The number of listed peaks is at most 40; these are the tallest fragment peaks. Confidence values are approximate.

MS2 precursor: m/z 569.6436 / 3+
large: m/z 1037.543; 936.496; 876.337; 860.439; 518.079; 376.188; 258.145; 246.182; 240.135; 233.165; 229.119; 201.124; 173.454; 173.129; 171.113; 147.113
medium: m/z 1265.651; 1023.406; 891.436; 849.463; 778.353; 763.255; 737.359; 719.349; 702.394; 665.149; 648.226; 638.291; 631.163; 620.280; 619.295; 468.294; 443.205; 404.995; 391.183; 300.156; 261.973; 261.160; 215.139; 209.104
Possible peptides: {"IGSIADITSFSFHAIK": "almost certain"}
Mods: none
Formula: C79H123N19O23
Monoisotopic mass: 1705.9039 Da
Mass error: +3.0 ppm
Cleavages seen: 9 of 15
Taxon: Fusobacterium nucleatum
Neutral mass: 1705.909 Da
Order not shown by the fragments: I1-G2, I4-A5, D6-I7, S11-F12, H13-I15
Assigned peaks: y1 (147.113) | y4 (468.294) | y6 (702.394) | y7 (849.463) | y8 (936.496) | y9 (1037.543) | y11 (1265.651) | b2 (171.113) | b3 (258.145) | b3-H2O (240.135) | int IAD (300.156) | int SFHA (443.205)
Looks chimeric with: GGHVDATVLGALEVDEK [z=3] - y3 (391.183) | y5 (619.295) | b7 (638.291) | b8 (737.359) | y8 (860.439)

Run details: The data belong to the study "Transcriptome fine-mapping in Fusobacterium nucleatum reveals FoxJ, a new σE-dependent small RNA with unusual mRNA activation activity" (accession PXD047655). Species: Fusobacterium nucleatum subsp. nucleatum ATCC 23726. Sample details: strain: ATCC 23726; material: cells; genome: NZ_CP028109.1. Cleaved with trypsin. Fragmentation was carried out by HCD, with Orbitrap Fusion as the instrument.